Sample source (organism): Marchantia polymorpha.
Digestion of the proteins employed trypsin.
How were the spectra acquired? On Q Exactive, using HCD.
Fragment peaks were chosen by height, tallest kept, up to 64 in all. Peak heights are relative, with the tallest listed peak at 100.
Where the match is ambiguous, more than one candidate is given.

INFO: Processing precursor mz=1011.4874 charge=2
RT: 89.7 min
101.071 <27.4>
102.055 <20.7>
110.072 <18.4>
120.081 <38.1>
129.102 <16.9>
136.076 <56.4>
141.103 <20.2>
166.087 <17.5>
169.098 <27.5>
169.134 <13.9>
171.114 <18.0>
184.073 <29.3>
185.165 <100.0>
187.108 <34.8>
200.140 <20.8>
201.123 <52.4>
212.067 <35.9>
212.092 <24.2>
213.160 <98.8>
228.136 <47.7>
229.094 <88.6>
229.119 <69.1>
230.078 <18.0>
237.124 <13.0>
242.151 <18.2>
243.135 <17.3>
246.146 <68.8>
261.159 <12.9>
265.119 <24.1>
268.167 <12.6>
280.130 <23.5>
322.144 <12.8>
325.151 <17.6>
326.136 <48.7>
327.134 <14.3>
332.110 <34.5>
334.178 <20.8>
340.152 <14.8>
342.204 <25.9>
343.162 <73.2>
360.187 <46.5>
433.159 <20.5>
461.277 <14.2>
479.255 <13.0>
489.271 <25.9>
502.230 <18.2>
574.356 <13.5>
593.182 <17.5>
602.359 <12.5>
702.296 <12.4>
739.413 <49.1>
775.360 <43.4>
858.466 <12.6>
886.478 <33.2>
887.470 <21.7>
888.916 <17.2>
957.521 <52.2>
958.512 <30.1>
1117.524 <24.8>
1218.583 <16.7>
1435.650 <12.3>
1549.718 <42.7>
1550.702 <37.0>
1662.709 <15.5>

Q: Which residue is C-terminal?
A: Leucine or isoleucine, L/I.

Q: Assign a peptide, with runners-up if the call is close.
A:
1. VLEFIHFAC[Carbamidomethyl]TSEDINNL, near certain, 99%

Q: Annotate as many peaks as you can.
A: 185.165 a2; 213.160 b2; 229.094 internal NN; 343.162 y3-NH3; 229.119 y2-NH3; 246.146 y2; 957.521 b8; 739.413 b6; 228.136 y2-H2O; 360.187 y3; 775.360 b13++; 1549.718 b13; 120.081 imm(F); 332.110 internal SED; 886.478 b7; 489.271 b4; 342.204 b3; 102.055 imm(E); 433.159 internal TSED; 110.072 imm(H); 243.135 internal LE; 888.916 b15++; 1218.583 b10; 461.277 a4; 479.255 b8++; 261.159 internal FI; 602.359 b5; 702.296 y12-NH3++

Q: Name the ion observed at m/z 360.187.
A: Identity of m/z 360.187: y3 - the last 3 residues (NNL), charge 1+.

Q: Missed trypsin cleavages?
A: No missed cleavages.